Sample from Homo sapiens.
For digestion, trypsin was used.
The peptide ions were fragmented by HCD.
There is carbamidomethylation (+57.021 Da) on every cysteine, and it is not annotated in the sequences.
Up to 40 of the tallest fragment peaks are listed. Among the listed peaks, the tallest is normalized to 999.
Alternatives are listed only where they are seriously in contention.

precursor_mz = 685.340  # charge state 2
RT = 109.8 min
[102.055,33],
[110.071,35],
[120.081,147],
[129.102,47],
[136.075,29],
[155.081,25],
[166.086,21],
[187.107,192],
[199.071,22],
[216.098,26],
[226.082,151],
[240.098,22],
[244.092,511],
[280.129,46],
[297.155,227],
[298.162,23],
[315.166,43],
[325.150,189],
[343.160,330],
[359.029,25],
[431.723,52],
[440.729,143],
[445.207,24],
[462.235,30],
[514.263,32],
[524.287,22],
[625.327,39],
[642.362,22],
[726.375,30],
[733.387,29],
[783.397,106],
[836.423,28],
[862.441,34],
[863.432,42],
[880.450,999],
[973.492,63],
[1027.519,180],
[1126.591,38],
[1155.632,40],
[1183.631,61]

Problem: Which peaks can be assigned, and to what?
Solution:
- a1, 102.055
- immonium F, 120.081
- int(PG), 155.081
- y1, 166.086
- a2, 216.098
- b2-H2O, 226.082
- b2, 244.092
- a3, 315.166
- b3-H2O, 325.150
- b3, 343.160
- y8-H2O(2+), 431.723
- y8(2+), 440.729
- y9(2+), 514.263
- y5, 625.327
- y6, 726.375
- y7, 783.397
- y8-H2O, 862.441
- y8, 880.450
- y9, 1027.519
- y10, 1126.591

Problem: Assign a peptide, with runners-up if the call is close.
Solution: ENVFPGTTTRTF, 99%

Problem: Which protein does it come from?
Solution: Protein kinase C gamma type (PRKCG, P05129), residues 504 to 515.

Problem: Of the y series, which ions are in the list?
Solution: y1, y5, y6, y7, y8, y9 and y10.

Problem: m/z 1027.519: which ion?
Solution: m/z 1027.519 is identified as y9, representing the last 9 residues (FPGTTTRTF), charge 1+.

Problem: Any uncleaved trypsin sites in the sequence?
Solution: 1; cleavage was missed after R10.